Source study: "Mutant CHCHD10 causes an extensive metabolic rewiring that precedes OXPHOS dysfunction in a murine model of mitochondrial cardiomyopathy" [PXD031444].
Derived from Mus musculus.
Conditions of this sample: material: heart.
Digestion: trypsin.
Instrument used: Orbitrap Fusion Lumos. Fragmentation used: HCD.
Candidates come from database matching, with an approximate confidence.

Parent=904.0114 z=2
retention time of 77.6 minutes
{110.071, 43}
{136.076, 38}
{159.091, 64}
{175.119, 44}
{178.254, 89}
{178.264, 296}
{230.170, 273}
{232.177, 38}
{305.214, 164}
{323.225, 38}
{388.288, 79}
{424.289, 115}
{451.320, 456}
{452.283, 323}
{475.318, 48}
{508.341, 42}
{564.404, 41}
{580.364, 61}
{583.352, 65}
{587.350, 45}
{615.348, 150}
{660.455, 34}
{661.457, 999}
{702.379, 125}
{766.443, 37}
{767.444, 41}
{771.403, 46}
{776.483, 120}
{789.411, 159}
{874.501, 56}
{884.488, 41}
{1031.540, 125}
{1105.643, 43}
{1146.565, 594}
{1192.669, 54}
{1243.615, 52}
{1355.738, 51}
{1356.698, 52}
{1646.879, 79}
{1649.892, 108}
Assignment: [+304.2071]-FYSSLEDPLK[+304.2071]
Assignment confidence: 0.99
Close rivals: none found
Modified residues: a TMTpro tag on the N-terminus and a TMTpro tag on K10
Chemical formula: C72[13C]14H133N13[15N]4O24
Theoretical neutral mass: 1806.0060 Da
Precursor error: +1.2 ppm
Taxon: Mus musculus
Neutral mass: 1806.008 Da
Order not fixed by the main ion series: L5-E6
Labelled peaks:
661.457,y3
1146.565,b7
451.320,y1
452.283,b1
305.214,cleaved tag
789.411,b4
615.348,b2
1031.540,b6
702.379,b3
776.483,y4
424.289,a1
1192.669,y8
1243.615,b8
1356.698,b9
1355.738,y9
771.403,b4-H2O
587.350,a2
1105.643,y7
884.488,b5-H2O
564.404,y2
136.076,Imm-Y